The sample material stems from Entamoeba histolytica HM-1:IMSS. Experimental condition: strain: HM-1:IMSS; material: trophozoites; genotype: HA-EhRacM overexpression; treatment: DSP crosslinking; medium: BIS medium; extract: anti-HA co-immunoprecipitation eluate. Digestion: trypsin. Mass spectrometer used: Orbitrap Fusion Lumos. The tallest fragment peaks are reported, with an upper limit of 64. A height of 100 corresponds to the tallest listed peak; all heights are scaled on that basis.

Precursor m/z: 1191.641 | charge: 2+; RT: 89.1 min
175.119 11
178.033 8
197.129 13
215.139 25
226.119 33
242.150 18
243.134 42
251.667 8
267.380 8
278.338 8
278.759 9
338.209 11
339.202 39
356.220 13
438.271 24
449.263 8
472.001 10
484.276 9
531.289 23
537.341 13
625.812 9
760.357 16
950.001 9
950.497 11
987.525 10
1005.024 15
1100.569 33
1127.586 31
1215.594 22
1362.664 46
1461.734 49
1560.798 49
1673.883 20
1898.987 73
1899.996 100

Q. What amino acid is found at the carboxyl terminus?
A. R, that is, arginine.

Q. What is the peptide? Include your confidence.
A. EIIQPQIVVFDNLLNDEINR [firm]

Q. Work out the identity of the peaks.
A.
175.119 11 y1
178.033 8 ?
197.129 13 ?
215.139 25 a2
226.119 33 internal-QP
242.150 18 internal-IQ
243.134 42 b2
251.667 8 ?
267.380 8 ?
278.338 8 ?
278.759 9 ?
338.209 11 b3-H2O
339.202 39 internal-IQP
356.220 13 b3
438.271 24 internal-PQIV
449.263 8 ?
472.001 10 ?
484.276 9 b4
531.289 23 y4
537.341 13 internal-PQIVV
625.812 9 ?
760.357 16 y6
950.001 9 y16 2+
950.497 11 y16 2+ 13C
987.525 10 ?
1005.024 15 y17-H2O 2+
1100.569 33 y9
1127.586 31 ?
1215.594 22 y10
1362.664 46 y11
1461.734 49 y12
1560.798 49 y13
1673.883 20 y14
1898.987 73 y16
1899.996 100 y16 13C

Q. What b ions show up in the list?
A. b2, b3 and b4.